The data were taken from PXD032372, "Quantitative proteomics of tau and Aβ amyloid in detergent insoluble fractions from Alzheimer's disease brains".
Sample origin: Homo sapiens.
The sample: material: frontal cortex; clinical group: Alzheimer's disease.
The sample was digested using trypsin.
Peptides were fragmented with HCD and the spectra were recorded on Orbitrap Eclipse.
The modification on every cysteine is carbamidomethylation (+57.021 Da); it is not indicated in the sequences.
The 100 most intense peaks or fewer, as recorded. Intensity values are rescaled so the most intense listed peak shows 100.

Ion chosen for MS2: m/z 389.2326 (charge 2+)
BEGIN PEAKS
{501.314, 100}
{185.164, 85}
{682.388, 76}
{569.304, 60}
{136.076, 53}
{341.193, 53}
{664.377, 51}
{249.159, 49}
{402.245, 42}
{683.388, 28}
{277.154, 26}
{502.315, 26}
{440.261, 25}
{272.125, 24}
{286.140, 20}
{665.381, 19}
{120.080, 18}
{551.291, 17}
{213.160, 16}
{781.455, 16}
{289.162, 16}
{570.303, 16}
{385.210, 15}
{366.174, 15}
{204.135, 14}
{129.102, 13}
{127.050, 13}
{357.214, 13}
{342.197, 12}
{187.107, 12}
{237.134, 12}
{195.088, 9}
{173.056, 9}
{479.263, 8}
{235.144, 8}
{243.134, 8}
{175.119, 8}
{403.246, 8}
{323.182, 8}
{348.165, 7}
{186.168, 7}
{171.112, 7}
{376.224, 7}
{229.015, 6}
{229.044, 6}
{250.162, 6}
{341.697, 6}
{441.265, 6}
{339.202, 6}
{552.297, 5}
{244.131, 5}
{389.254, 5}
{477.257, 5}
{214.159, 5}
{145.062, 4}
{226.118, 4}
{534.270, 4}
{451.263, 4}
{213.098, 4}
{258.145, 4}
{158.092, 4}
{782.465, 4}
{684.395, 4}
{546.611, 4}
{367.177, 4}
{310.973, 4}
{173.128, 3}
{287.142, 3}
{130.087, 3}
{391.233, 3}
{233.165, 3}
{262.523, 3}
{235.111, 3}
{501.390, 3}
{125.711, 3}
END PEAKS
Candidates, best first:
* IYVLGGR (0.98)
PTMs: none
Theoretical neutral mass: 776.4545 Da
Precursor mass error: -4.9 ppm
Matched intensity: 35%
Bond coverage: 5 of 6
Observed mass: 776.451 Da
Stretches of unproven order: none
Fragment assignments:
136.08	immonium Y
158.09	y1-NH3
175.12	y1
249.16	a2
250.16	a2 iso1
277.15	b2
289.16	y3
376.22	b3
402.25	y4
403.25	y4 iso1
501.31	y5
502.32	y5 iso1
664.38	y6
665.38	y6 iso1
Another precursor seems to contribute: VLGDVIEVHGK, charge 3, m/z 389.22; its peaks: y2 204.14, b2 213.16, y3 341.19, b4 385.21, y4 440.26, y5 569.30, y6 682.39, y7 781.46